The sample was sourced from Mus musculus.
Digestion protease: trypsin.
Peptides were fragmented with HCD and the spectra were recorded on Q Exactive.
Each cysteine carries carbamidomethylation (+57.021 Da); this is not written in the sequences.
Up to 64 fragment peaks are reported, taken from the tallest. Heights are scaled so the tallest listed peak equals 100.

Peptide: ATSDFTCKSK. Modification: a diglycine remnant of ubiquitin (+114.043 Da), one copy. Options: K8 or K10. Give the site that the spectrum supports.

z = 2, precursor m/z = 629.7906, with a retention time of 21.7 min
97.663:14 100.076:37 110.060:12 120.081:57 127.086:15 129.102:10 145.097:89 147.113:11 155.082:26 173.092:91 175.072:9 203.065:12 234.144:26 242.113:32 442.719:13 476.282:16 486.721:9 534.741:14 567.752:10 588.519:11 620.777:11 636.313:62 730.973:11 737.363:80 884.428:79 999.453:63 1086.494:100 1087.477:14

y1 at 147.113 and y2 at 234.144 can be explained by K8 but not by K10. The modification sits at K8, so the peptide is ATSDFTCK[GG]SK.

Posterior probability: 99%
Explained peaks: y1 +K 147.11 | y2 +S 234.14 | y3 +K[GG] 476.28 | y4 +C 636.31 | y5 +T 737.36 | y6 +F 884.43 | y6 2+ 442.72 | y7 +D 999.45 | y8 +S 1086.49 | b2 +AT 173.09 | y1-H2O 129.10 | y8-H2O 2+ 534.74 | b2-H2O 155.08 | b3-H2O 242.11 | a2 145.10 | internal-SD-CO 175.07 | internal-SD 203.07 | imm F 120.08